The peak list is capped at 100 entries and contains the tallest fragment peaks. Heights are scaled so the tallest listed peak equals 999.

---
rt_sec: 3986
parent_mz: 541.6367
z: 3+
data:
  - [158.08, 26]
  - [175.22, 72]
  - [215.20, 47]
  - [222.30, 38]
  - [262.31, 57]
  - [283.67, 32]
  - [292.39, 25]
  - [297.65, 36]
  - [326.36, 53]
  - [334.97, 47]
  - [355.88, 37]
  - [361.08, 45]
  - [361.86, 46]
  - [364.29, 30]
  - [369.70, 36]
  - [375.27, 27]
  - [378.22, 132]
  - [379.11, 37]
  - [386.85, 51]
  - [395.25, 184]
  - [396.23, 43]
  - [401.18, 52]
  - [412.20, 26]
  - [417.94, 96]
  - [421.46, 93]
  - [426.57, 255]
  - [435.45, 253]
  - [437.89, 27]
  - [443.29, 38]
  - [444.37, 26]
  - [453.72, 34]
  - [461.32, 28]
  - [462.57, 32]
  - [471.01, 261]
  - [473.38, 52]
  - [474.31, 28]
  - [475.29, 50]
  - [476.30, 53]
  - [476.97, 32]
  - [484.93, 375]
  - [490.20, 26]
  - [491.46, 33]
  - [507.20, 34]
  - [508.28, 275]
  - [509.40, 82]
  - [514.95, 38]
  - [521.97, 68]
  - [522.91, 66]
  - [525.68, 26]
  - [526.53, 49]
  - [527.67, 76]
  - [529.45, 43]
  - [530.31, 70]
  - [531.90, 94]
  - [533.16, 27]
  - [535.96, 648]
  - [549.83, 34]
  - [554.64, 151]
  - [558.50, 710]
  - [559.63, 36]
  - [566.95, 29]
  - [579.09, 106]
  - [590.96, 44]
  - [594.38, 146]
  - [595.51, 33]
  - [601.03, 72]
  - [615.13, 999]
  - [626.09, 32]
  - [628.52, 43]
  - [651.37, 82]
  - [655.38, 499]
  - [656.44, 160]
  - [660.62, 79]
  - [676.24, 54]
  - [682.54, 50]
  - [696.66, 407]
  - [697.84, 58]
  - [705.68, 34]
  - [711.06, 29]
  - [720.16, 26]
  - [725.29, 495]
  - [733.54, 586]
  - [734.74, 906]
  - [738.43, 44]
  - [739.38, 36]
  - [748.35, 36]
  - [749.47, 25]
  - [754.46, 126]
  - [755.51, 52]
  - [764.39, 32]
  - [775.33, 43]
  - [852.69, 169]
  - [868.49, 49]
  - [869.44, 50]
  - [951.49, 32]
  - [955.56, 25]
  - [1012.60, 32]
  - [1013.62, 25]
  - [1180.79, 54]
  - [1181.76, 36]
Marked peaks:
| m/z | ion |
|---|---|
| 175.22 | y1 +R |
| 395.25 | y3 +YG |
| 508.28 | y4 +L |
| 655.38 | y5 +F |
| 754.46 | y6 +V |
| 868.49 | y7 +N |
| 955.56 | y8 +S |
| 1012.60 | y9 +G |
| 590.96 | y11^2+ +PA |
| 443.29 | b2 +[+229.1629]-GR |
| 869.44 | b7 |
| 435.45 | b7^2+ |
| 484.93 | b8^2+ +V |
| 558.50 | b9^2+ +F |
| 615.13 | b10^2+ +L |
| 696.66 | b11^2+ +Y |
| 725.29 | b12^2+ +G |
| 594.38 | b4-NH3 |
| 651.37 | b5-NH3 |
| 535.96 | p-H2O^3+ |
| 396.23 | y3 iso1 |
| 509.40 | y4 iso1 |
| 595.51 | b4-NH3 iso1 |
| 656.44 | y5 iso1 |
| 1013.62 | y9 iso1 |
Rank 1: [+229.1629]-GRPAGSNVFLYGR, 99%
PTMs: a TMT 6/10/11-plex tag on the N-terminus
Precursor error: -0.5 ppm
Bonds covered: 10 of 12
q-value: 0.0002
Neutral mass: 1621.888 Da
Residues whose order the peaks leave open: G1-R2, P3-A4

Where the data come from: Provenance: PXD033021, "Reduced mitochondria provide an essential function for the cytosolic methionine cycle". Species sampled: Paratrimastix pyriformis. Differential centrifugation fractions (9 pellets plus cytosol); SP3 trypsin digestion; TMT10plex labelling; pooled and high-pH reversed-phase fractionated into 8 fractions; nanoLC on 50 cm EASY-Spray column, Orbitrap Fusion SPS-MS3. Recorded for this sample: material: cells; tmt channels: differential centrifugation subcellular fractions (LOPIT). Cleaved with trypsin. Fragment spectra were generated by CID and measured on Orbitrap Fusion. Expect fragment mass errors of up to 0.5 m/z.